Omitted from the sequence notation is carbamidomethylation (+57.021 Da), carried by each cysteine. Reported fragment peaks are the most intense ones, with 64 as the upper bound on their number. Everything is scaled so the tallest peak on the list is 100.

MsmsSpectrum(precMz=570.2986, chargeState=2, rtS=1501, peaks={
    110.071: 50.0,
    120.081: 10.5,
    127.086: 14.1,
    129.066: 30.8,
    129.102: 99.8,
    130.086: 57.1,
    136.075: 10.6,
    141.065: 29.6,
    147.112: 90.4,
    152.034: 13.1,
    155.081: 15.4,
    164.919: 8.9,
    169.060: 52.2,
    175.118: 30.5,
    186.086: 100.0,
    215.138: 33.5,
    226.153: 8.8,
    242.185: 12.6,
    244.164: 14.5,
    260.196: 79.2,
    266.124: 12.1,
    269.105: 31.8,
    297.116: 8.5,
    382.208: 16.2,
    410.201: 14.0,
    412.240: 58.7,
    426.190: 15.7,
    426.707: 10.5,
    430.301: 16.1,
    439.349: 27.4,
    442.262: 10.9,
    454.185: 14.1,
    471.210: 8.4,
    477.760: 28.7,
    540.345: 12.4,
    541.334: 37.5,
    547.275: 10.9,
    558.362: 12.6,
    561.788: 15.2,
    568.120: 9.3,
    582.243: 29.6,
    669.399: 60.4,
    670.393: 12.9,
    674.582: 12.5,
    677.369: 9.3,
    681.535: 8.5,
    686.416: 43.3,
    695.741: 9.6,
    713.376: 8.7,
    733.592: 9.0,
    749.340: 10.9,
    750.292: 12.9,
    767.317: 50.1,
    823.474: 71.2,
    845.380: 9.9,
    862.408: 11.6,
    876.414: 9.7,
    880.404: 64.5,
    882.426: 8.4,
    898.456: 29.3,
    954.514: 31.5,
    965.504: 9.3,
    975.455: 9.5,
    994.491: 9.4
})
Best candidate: GQMHQQGILK 99%
Elemental formula: C48H82N16O14S
Theoretical neutral mass: 1138.5917 Da
Matched intensity: 65%
Bond coverage: 8 of 9
Taxon: Homo sapiens
Precursor neutral mass: 1138.583 Da
Peak annotations:
mz,ion
110.071,imm. H
129.102,y1-H2O
130.086,y1-NH3
147.112,y1
169.060,b2-NH3
186.086,b2
242.185,y2-H2O
260.196,y2
266.124,int(HQ)
269.105,int(MH)
412.240,y7^2+
426.190,a4
430.301,y4
454.185,b4
477.760,y8^2+
541.334,y5-NH3
558.362,y5
561.788,prec-NH3^2+
582.243,b5
686.416,y6
750.292,b7-NH3
767.317,b7
823.474,y7
880.404,b8
954.514,y8

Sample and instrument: The biological source of the sample is Homo sapiens. Which fragmentation method? HCD.